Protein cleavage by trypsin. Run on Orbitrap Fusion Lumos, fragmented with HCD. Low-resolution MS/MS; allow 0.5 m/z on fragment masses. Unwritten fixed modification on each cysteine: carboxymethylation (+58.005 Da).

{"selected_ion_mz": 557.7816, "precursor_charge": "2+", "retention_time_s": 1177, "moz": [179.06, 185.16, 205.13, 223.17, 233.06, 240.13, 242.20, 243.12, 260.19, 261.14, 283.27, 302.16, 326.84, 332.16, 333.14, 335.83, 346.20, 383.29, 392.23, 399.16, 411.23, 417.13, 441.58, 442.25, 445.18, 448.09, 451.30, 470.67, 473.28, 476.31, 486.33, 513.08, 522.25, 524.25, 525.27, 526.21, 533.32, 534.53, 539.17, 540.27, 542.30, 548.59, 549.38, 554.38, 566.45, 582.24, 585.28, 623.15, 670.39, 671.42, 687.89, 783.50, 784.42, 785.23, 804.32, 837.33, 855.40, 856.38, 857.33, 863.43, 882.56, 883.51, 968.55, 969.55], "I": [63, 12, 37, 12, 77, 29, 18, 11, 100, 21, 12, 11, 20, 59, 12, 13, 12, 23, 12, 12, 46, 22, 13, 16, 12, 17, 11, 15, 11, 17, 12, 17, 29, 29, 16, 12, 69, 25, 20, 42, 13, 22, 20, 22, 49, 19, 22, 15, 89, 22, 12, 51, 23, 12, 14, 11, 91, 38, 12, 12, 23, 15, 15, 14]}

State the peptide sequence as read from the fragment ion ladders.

The neutral mass calculated from the precursor m/z 557.7816 and charge 2+ is 1113.549 Da.

Here is the y series, read from the C-terminus and starting from water plus a proton (19.018):
y2 260.19: +241.17 = a gap that could be K/Q + L/I
y4 476.31: +216.12 = a gap that could be D + T, or E + S
y5 533.32: +57.01 = G
y6 670.39: +137.07 = H
y7 783.50: +113.11 = L/I
y8 882.56: +99.06 = V
What remains between the final y ion and the whole peptide (MH+)? 232.00 = a gap that could be A + C(+58.01), or M + T

b series | from N-terminus | start H+ (1.007):
b2 233.06: +232.05 = a gap that could be A + C(+58.01), or M + T
b3 332.16: +99.10 = V
b4 445.18: +113.02 = L/I
b5 582.24: +137.06 = H
b(n) 855.40: +273.16 = a gap that could be S + W
b(n) 968.55: +113.15 = L/I
Subtracting water and the last b ion from MH+: 128.00 = K/Q

Putting the steps together: <gap 232.05>VLHG<gap 216.12>L(K/Q). This is not a full sequence. I and L are not distinguished.

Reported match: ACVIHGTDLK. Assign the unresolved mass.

232.05 = AC(cm) (calculated 232.052)
216.12 = TD (calculated 216.075)
Whole peptide: calculated 1113.549 Da, measured 1113.549.

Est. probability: 99%
Matched peaks: y2 260.19, y4 476.31, y5 533.32, y6 670.39, y6++ 335.83, y7 783.50, y7++ 392.23, y8 882.56, y9++ 522.25, b2 233.06, b3 332.16, b4 445.18, b5 582.24, b8 855.40, b9 968.55, y2-H2O 242.20, b8-H2O 837.33, a2 205.13, y6 iso1 671.42, y7 iso1 784.42, b8 iso1 856.38, y8 iso1 883.51